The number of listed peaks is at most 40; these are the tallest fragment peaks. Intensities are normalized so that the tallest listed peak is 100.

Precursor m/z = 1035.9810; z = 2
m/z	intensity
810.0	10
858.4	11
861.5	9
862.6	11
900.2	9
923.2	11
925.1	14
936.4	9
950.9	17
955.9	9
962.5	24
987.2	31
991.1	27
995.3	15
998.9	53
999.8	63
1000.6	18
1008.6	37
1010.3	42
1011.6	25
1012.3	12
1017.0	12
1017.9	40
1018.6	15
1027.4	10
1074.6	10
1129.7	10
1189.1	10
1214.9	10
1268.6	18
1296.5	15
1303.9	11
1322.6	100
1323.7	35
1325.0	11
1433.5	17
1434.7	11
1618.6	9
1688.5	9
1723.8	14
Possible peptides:
#1 YLTNEQPAESDM[Oxidation]EVVTTK	low, 60%
Marked peaks: {"1322.6": "y12", "1323.7": "y12 M+1"}

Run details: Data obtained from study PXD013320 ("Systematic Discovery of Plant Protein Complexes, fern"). Sample organism: Ceratopteris richardii. The sample: run type: fraction series; material: frond extract; extract: native extract, size exclusion chromatography. Digestion: trypsin. Spectrometer: Orbitrap Fusion. MS2 resolution: low (0.5 m/z tolerance).